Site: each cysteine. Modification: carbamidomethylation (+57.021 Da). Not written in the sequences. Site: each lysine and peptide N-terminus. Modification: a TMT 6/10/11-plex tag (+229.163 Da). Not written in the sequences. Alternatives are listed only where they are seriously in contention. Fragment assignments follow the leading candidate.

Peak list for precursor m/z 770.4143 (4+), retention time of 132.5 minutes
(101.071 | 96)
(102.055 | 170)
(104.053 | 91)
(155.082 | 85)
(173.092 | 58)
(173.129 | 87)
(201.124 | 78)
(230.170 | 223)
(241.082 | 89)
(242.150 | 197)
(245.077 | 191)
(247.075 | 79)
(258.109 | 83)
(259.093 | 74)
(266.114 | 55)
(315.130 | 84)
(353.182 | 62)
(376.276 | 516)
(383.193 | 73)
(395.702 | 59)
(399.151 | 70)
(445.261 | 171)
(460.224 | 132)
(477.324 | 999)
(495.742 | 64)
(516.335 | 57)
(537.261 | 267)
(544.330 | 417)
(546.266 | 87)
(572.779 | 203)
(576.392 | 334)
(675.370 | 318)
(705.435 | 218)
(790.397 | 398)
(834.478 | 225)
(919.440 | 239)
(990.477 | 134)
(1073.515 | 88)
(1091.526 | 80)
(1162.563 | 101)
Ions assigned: 376.28 y1, 477.32 y2, 576.39 y3, 705.44 y4, 834.48 y5, 445.26 b2, 544.33 b3, 675.37 b4, 790.40 b5, 919.44 b6, 990.48 b7, 1091.53 b8, 1162.56 b9, 1073.52 b8-H2O, 516.34 a3, 155.08 AT-H2O internal, 173.09 AT internal, 173.13 SI-CO internal, 201.12 SI internal, 241.08 EE-H2O internal, 242.15 LQ internal, 245.08 DE internal, 247.08 MD internal, 258.11 QE internal, 259.09 EE internal, 315.13 QEG internal, 101.07 Imm-Q, 102.06 Imm-E, 104.05 Imm-M, 230.17 cleaved tag
Interpretation: SQVMDEATALQLQEGLTSIEEVTK
Assignment confidence: high
PTMs: only the fixed ones
Molecular formula: C126[13C]8H226N30[15N]2O47S
Calculated monoisotopic mass: 3077.6208 Da
Precursor mass error: +2.4 ppm
Intensity explained: 85%
Protein: Plectin (Plec, Q9QXS1)
Location: 4044-4067
Measured neutral mass: 3077.628 Da
Residues whose order the peaks leave open: S1-Q2, L10-I19

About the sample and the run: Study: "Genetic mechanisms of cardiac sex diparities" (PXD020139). Sampled organism(s): Mus musculus. The sample: material: heart; mixed conditions: sexes and strains or genotypes in one TMT set; fraction: 3. Digested with trypsin. The instrument in this experiment was Q Exactive HF; ions were fragmented by HCD.